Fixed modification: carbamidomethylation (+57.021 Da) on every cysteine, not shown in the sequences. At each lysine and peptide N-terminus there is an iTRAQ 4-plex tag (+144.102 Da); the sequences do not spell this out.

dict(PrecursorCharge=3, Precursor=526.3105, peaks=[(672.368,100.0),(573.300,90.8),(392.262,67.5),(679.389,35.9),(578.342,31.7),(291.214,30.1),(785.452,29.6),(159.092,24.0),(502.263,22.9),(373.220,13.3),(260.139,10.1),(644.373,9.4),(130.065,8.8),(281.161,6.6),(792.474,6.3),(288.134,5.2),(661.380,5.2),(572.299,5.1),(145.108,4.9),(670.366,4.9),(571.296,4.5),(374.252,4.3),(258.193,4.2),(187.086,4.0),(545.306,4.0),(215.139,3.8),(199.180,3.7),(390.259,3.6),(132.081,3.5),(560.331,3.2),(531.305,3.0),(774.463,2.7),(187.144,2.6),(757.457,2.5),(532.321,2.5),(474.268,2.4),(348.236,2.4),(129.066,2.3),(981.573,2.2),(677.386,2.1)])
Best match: IDEAVLITWTK (prob. 0.99)
Precursor error: -1.2 ppm
Explained intensity: 91%
Source protein: Hexokinase-1 (Hk1, P17710)
Neutral mass: 1575.910 Da
Order not fixed by the main ion series: none
Peak identities: y(1) at 291.214; y(2) at 392.262; y(3) at 578.342; y(4) at 679.389; y(5) at 792.474; b(1) at 258.193; b(2) at 373.220; b(3) at 502.263; b(4) at 573.300; b(5) at 672.368; b(6) at 785.452; y(2)-18 at 374.252; y(3)-18 at 560.331; y(3)-17(2+) at 281.161; y(4)-18 at 661.380; y(5)-18 at 774.463; b(8)-18 at 981.573; a(3) at 474.268; a(4) at 545.306; a(5) at 644.373; a(6) at 757.457; internal IT-28 at 187.144; internal IT at 215.139; internal TW-28 at 260.139; internal TW at 288.134; immonium W at 159.092; tag ion at 145.108

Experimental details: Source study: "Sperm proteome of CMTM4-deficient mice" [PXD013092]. In terms of species, the sample is from Mus musculus. The sample: material: sperm; itraq mix: Cmtm4 knockout and wild type. The digesting enzyme was trypsin. For these measurements the instrument was Q Exactive.